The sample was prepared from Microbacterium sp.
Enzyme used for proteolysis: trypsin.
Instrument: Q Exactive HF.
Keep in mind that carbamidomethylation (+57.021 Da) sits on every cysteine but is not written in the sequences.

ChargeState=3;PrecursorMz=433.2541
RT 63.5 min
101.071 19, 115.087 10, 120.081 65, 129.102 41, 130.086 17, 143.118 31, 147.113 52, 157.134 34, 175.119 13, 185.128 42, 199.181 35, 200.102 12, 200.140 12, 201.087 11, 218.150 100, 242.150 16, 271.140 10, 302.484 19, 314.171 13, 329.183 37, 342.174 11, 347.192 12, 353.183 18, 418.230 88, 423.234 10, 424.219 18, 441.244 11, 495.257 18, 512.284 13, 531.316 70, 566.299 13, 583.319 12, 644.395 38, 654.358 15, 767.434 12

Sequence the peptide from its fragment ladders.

At charge 3+, a precursor m/z of 433.2541 gives a neutral mass of 1296.740 Da.

y series | from C-terminus | start H2O + H+ (19.018):
y1 147.113: +128.095 = K
y2 218.150: +71.037 = A
y3 347.192: +129.042 = E
y4 418.230: +71.038 = A
y5 531.316: +113.086 = L/I
y6 644.395: +113.079 = L/I
Beyond the last y ion, up to the whole peptide (MH+): 653.35 = a stretch of undetermined residues

The b series is read from the N-terminus and starts from a proton (1.007):
b2 242.150: +241.143 = a gap, perhaps L/I + Q
b4 441.244: +199.094 = a gap, perhaps A + Q
b5 512.284: +71.040 = A
b6 583.319: +71.035 = A
b7 654.358: +71.039 = A
b8 767.434: +113.076 = L/I

Sequence with mass gaps: (241.143 Da)(199.094 Da)AAALLAEAK. Read L as L or I.

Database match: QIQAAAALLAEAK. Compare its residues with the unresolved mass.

241.143: QI, 241.143 by calculation
199.094: QA, 199.096 by calculation
Peptide mass: 1296.740 Da (calculated).

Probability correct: 99%
Ions assigned: a1 101.071, y1-H2O 129.102, y1-NH3 130.086, y1 147.113, internal AL-CO 157.134, internal AL 185.128, internal QA 200.102, y2-H2O 200.140, internal AE 201.087, y2 218.150, b2 242.150, internal QAA 271.140, internal LAE 314.171, y3-H2O 329.183, y3 347.192, b3-NH3 353.183, y4 418.230, b4-H2O 423.234, b4-NH3 424.219, b4 441.244, b5-NH3 495.257, b5 512.284, y5 531.316, b6-NH3 566.299, b6 583.319, y6 644.395, b7 654.358, b8 767.434